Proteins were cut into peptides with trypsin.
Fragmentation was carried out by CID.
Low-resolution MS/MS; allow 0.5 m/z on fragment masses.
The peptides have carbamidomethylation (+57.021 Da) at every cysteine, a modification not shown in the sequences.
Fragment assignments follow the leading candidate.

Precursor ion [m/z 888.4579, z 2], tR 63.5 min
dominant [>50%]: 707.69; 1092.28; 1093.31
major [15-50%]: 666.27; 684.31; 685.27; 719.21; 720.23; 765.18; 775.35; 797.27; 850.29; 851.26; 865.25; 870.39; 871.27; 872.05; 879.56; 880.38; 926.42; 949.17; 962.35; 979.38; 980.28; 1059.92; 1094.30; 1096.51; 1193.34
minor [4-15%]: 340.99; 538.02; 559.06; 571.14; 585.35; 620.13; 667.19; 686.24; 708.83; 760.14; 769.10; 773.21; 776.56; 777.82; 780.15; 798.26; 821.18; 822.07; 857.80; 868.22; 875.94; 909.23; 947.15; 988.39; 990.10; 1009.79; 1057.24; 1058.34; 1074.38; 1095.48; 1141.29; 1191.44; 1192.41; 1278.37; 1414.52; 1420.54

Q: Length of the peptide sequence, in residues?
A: It has 15 residues.

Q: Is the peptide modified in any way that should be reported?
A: No reportable modification.

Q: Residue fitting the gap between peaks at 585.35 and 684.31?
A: Observed 98.96, residue mass 99.07, matched to valine (V).

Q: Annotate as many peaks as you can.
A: 719.21 y6 | 850.29 y7 | 979.38 y8 | 1092.28 y9 | 1191.44 y10 | 1420.54 y12 | 775.35 y13(2+) | 585.35 b5 | 684.31 b6 | 797.27 b7 | 926.42 b8 | 962.35 y8-NH3 | 1074.38 y9-H2O | 666.27 b6-H2O | 879.56 parent-H2O(2+) | 851.26 y7 13C | 1093.31 y9 13C | 1192.41 y10 13C

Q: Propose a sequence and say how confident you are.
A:
1. ILEQTVLEMNEDLTK (prob. 0.99)

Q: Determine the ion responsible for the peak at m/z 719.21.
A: The peak at m/z 719.21 belongs to y6, i.e. the last 6 residues (NEDLTK), charge 1+.

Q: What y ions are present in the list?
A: y6, y7, y8, y9, y10, y12 and y13.

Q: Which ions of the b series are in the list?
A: b5, b6, b7 and b8.

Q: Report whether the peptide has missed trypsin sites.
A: No, none.